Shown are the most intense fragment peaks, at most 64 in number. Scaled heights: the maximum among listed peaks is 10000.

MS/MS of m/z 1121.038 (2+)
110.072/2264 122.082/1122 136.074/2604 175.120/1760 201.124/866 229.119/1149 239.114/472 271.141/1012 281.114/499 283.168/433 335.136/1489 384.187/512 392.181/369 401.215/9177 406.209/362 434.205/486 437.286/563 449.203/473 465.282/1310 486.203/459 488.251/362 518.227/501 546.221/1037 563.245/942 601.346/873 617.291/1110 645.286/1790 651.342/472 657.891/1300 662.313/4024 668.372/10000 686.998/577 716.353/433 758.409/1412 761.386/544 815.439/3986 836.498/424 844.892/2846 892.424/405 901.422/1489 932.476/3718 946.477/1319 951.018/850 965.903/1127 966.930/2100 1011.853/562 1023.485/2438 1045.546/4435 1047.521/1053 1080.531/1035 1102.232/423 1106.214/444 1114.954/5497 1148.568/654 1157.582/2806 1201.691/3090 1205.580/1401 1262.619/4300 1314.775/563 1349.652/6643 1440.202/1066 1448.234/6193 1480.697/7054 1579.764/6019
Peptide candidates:
1. DLYGNVVMSGGTTMFPGIPER, 99%
Modifications: none
Calculated mass: 2240.0606 Da
Share of listed intensity explained: 56%
Order taken from the database: D1-L2, P16-I18, P19-E20
Assignments:
imm(Y): 136.074
y1: 175.120
a2: 201.124
b2: 229.119
internal GNV: 271.141
internal YGN: 335.136
y3-NH3: 384.187
b3: 392.181
y3: 401.215
internal YGNV: 434.205
b4: 449.203
b5-NH3: 546.221
b5: 563.245
b6-NH3: 645.286
y6-NH3: 651.342
b6: 662.313
y6: 668.372
b7: 761.386
y7: 815.439
b8: 892.424
y8: 946.477
y9: 1047.521
y10: 1148.568
y11: 1205.580
y12: 1262.619
y13: 1349.652
y14: 1480.697
y15: 1579.764

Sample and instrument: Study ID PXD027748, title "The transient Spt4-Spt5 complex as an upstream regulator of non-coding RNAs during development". Sample from Paramecium tetraurelia. Experimental condition: material: whole-cell extract; time: beginning of sexual cycle (meiosis); medium: WGP medium, then starved; extract: anti-FLAG immunoprecipitate. Digestion of the proteins employed trypsin. Mass spectrometer used: Q Exactive.